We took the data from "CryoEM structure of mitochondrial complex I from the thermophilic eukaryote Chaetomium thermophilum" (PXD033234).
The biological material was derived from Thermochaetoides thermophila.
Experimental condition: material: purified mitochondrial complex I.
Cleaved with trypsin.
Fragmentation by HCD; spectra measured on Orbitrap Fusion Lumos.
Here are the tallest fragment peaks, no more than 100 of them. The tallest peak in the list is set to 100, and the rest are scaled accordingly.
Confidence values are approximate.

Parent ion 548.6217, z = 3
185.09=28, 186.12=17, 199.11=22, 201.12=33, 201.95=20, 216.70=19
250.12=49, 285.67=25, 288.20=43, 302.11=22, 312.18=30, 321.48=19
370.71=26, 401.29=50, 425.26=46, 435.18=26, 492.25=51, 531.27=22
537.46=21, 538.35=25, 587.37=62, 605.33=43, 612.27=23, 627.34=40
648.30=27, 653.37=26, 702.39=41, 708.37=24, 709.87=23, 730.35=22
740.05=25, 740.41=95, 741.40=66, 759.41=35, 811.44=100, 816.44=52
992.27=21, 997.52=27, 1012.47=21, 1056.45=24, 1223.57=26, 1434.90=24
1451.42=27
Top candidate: DIRLENSGGDWILR (prob. 99%)
Formula: C71H114N22O23 | Theoretical neutral mass: 1642.8427 Da | Source protein: LysM domain-containing protein (CTHT_0025200, G0S5W8) | Protein's organism: Chaetomium thermophilum | Precursor neutral mass: 1642.843 Da | Stretches of unproven order: D1-I2, R3-E5, L13-R14
Ions assigned: b6 (741.40), y4 (587.37), y7 (816.44), y3 (401.29), y2 (288.20), y5 (702.39), b5 (627.34), y6 (759.41), a2 (201.12), y4-NH3^2 (285.67), y12^2 (708.37)